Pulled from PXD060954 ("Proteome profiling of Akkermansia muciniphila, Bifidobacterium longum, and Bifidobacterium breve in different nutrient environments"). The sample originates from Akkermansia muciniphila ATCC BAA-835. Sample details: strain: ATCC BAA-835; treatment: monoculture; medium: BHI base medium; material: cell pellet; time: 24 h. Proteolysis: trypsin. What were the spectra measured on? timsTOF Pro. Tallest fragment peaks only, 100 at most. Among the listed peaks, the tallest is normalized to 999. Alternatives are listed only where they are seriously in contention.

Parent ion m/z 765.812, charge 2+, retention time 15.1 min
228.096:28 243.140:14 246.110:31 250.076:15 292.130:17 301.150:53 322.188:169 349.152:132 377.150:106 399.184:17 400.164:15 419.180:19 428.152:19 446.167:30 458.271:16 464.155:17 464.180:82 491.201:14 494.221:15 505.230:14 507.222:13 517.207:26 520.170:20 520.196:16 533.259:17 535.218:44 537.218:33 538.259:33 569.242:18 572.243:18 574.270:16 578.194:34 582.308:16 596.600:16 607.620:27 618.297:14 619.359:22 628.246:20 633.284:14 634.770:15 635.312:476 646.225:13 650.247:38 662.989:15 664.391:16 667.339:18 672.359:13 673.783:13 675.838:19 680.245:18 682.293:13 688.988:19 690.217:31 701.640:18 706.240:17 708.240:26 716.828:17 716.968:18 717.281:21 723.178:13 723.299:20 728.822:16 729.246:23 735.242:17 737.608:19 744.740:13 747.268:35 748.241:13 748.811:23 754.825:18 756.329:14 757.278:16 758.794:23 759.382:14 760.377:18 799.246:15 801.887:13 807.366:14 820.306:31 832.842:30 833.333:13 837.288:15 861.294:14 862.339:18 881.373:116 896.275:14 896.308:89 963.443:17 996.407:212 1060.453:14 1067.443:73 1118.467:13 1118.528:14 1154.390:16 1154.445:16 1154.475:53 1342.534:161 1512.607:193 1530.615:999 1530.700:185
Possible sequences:
1. STGMSADDMPSEFR [0.99]
Matched intensity: 63% | Bonds covered: 9 of 13 | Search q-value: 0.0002 | Taxon: Akkermansia muciniphila | Observed mass: 1529.609 Da | Residues the ladder does not order: S1-T2, D8-M9, S11-E12, F13-R14
Assigned peaks:
228.096	b3-H2O
246.110	b3
322.188	y2
349.152	a4
377.150	b4
446.167	b5-H2O
464.180	b5
507.222	a6
517.207	b6-H2O
535.218	b6
538.259	y4
618.297	y5-NH3
635.312	y5
650.247	b7
747.268	b8-H2O
881.373	y7
896.308	b9
996.407	y8
1067.443	y9
1154.475	y10
1342.534	y12
1530.615	precursor